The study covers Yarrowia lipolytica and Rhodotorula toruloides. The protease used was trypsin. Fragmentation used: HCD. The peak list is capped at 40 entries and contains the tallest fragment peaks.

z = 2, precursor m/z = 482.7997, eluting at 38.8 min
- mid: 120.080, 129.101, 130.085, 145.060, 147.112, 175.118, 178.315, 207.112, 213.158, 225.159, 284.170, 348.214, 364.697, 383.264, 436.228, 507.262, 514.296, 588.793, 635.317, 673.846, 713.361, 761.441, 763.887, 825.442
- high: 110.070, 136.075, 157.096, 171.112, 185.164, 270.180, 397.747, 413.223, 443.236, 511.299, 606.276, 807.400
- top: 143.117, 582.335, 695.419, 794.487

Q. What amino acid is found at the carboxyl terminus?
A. It is lysine (K).

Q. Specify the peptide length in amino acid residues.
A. The peptide has 10 residues.

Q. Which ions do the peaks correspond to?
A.
- y1, 147.112
- y2, 284.170
- y5, 511.299
- y6, 582.335
- y7, 695.419
- y7++, 348.214
- y8, 794.487
- y8++, 397.747
- b2, 171.112
- b3, 270.180
- b4, 383.264
- y1-H2O, 129.101
- y1-NH3, 130.085
- a2, 143.117
- internal IV-CO, 185.164
- internal IV, 213.158
- imm H, 110.070

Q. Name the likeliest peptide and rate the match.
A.
  GIVIAGGLHK	very strong, 99%

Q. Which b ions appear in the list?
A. b2, b3 and b4.

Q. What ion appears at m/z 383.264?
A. You are looking at b4 at m/z 383.264, which corresponds to the first 4 residues (GIVI), charge 1+.

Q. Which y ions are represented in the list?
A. y1, y2, y5, y6, y7 and y8.

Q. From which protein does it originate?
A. alanine--glyoxylate transaminase (Rt10032_c06g2900, A0A511KES7, Rhodotorula toruloides), residues 894 to 903 (shared; other genes: 3).